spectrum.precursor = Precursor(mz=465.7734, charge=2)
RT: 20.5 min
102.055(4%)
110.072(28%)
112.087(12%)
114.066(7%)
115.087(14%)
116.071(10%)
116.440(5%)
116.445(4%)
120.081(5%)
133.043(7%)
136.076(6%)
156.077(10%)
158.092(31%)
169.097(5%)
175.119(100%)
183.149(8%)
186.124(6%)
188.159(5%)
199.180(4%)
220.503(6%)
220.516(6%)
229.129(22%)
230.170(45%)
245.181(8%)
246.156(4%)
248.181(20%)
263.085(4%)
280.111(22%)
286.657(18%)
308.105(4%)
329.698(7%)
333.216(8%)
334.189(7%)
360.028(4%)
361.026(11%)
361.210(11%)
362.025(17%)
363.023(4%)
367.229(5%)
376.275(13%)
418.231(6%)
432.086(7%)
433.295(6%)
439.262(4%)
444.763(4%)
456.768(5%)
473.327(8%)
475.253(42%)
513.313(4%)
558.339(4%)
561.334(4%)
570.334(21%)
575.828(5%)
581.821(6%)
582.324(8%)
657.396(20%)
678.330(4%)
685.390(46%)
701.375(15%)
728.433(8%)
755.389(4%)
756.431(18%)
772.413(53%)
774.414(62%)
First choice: [+229.1629]-MGGPLAR (fairly high, 90%)
Modified residues: a TMT 6/10/11-plex tag on the N-terminus; Monoisotopic mass: 929.5320 Da; Error: +0.3 ppm; Bonds covered: 5 of 6; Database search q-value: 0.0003; Protein match: NAD(P)-dependent oxidoreductase (DQK91_14375, A0A6P1ZEQ8); Position in protein: 11-17; Species: Oceanidesulfovibrio marinus; Termini: one end was not made by the enzyme
Fragment annotation:
102.055(4%) <unassigned>
110.072(28%) <unassigned>
112.087(12%) <R-NH3 immonium>
114.066(7%) <unassigned>
115.087(14%) <unassigned>
116.071(10%) <unassigned>
116.440(5%) <unassigned>
116.445(4%) <unassigned>
120.081(5%) <unassigned>
133.043(7%) <unassigned>
136.076(6%) <unassigned>
156.077(10%) <unassigned>
158.092(31%) <y1-NH3>
169.097(5%) <unassigned>
175.119(100%) <y1>
183.149(8%) <unassigned>
186.124(6%) <unassigned>
188.159(5%) <unassigned>
199.180(4%) <unassigned>
220.503(6%) <unassigned>
220.516(6%) <unassigned>
229.129(22%) <y2-NH3>
230.170(45%) <whole tag>
245.181(8%) <unassigned>
246.156(4%) <y2>
248.181(20%) <unassigned>
263.085(4%) <unassigned>
280.111(22%) <unassigned>
286.657(18%) <unassigned>
308.105(4%) <unassigned>
329.698(7%) <unassigned>
333.216(8%) <a1>
334.189(7%) <unassigned>
360.028(4%) <unassigned>
361.026(11%) <unassigned>
361.210(11%) <b1>
362.025(17%) <unassigned>
363.023(4%) <unassigned>
367.229(5%) <unassigned>
376.275(13%) <unassigned>
418.231(6%) <b2>
432.086(7%) <unassigned>
433.295(6%) <unassigned>
439.262(4%) <y4-NH3>
444.763(4%) <unassigned>
456.768(5%) <prec-H2O^2>
473.327(8%) <unassigned>
475.253(42%) <b3>
513.313(4%) <y5>
558.339(4%) <unassigned>
561.334(4%) <unassigned>
570.334(21%) <y6>
575.828(5%) <unassigned>
581.821(6%) <unassigned>
582.324(8%) <unassigned>
657.396(20%) <a5>
678.330(4%) <unassigned>
685.390(46%) <b5>
701.375(15%) <unassigned>
728.433(8%) <a6>
755.389(4%) <unassigned>
756.431(18%) <b6>
772.413(53%) <unassigned>
774.414(62%) <unassigned>

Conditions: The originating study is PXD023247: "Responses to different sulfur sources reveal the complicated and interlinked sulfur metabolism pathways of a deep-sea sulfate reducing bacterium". Sample species: Oceanidesulfovibrio marinus. A sulfate-reducing bacterium isolated from deep-sea cold seep sediment was grown in sulfate-reducing medium with different added sulfur sources (sulfate, thiosulfate, sulfite, sulfide) or incubated in situ at a cold seep versus the laboratory, and its proteome was compared by TMT-labelled quantitative proteomics. The runs are high-pH reverse-phase fractions of a pooled TMT-labelled peptide mixture. Sample details: run type: fraction series; strain: CS1; material: cells. For digestion, trypsin was used. The fragmentation method was HCD, and the measurements were made on Q Exactive Plus.